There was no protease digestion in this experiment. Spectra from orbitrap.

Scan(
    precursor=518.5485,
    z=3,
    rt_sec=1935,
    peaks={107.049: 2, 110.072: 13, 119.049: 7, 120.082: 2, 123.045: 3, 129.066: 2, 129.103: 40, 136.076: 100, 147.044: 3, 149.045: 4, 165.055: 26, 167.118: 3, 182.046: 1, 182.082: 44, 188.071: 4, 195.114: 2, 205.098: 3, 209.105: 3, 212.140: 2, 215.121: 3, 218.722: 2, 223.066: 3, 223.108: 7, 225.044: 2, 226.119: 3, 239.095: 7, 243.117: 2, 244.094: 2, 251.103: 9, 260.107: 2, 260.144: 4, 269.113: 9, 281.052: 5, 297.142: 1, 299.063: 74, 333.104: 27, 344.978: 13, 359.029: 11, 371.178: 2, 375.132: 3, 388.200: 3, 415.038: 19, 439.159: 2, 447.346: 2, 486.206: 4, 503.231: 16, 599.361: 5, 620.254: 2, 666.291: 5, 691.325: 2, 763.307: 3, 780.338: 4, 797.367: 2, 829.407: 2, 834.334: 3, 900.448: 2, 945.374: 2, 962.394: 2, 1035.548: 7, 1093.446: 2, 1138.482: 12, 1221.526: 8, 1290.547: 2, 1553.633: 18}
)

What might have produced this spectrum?
KMQDYNKDDM(ox)SY (0.99)

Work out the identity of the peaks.
y1 (182.082), y2 (269.113), b2 (260.144), b3 (388.200), b4 (503.231), b5 (666.291), b6 (780.338), b9 (1138.482), y2-H2O (251.103), b2-NH3 (243.117), b3-NH3 (371.178), b4-NH3 (486.206), b6-NH3 (763.307), b10-CH4SO (1221.526), prec (1553.633), internal MQD (375.132), immonium Y (136.076)

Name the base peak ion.
The identity of the m/z 136.076 peak is immonium Y: the immonium ion of tyrosine.